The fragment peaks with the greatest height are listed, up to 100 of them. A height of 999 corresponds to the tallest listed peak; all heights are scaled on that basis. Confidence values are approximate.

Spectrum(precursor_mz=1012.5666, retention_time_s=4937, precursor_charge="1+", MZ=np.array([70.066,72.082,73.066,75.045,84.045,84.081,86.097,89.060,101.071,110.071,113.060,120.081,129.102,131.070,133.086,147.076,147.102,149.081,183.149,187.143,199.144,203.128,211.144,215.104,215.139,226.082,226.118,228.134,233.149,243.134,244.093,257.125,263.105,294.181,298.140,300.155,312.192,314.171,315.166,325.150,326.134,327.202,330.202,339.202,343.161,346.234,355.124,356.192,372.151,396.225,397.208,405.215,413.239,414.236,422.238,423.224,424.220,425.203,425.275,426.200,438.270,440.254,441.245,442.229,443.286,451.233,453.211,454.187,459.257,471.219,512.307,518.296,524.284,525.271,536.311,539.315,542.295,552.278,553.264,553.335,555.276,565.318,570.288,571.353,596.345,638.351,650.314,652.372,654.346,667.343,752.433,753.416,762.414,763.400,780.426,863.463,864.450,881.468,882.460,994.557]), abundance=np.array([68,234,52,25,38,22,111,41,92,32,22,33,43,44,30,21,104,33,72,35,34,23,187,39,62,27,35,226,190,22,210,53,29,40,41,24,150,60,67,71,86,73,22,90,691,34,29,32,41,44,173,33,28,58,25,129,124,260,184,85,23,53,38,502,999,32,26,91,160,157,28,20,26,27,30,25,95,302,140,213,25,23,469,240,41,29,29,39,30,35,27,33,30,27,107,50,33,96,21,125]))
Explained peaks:
  233.15 y2 +TL
  346.23 y3 +L
  443.29 y4 +P
  244.09 b2 +QD
  343.16 b3 +V
  442.23 b4 +V
  570.29 b5 +Q
  667.34 b6 +P
  780.43 b7 +L
  881.47 b8 +T
  215.14 y2-H2O
  425.28 y4-H2O
  553.34 y5-H2O
  424.22 b4-H2O
  425.20 b4-NH3
  552.28 b5-H2O
  553.26 b5-NH3
  650.31 b6-NH3
  762.41 b7-H2O
  763.40 b7-NH3
  863.46 b8-H2O
  864.45 b8-NH3
  101.07 a1
  315.17 a3
  414.24 a4
  542.30 a5
  752.43 a7
  994.56 precursor-H2O
  183.15 PL-CO internal
  199.14 VV internal
  211.14 PL internal
  215.10 DV internal
  226.12 QP internal
  228.13 VQ internal
  294.18 PLT-H2O internal
  312.19 PLT internal
  314.17 DVV internal
  327.20 VVQ internal
  339.20 QPL internal
  438.27 VQPL internal
  70.07 Imm-P
  72.08 Imm-V
  84.05 Imm-Q-NH3
  86.10 Imm-L/I
Proposed peptide: QDVVQPLTL (99%)
Calculated mass: 1011.5601 Da
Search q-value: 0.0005
Taxon: Homo sapiens
Measured neutral mass: 1011.559 Da
Residues whose order the peaks leave open: Q1-D2

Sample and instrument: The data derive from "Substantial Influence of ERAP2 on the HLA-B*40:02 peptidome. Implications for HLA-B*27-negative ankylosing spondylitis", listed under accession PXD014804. The biological material was derived from Homo sapiens. Conditions of this sample: strain: HMy2.C1R transfected with HLA-B*40:02; material: B lymphoblastoid cells; extract: HLA class I-bound peptides (W6/32 immunoaffinity, acid elution). Proteolytic digestion was not part of the sample preparation. Fragmentation: HCD; instrument: Q Exactive.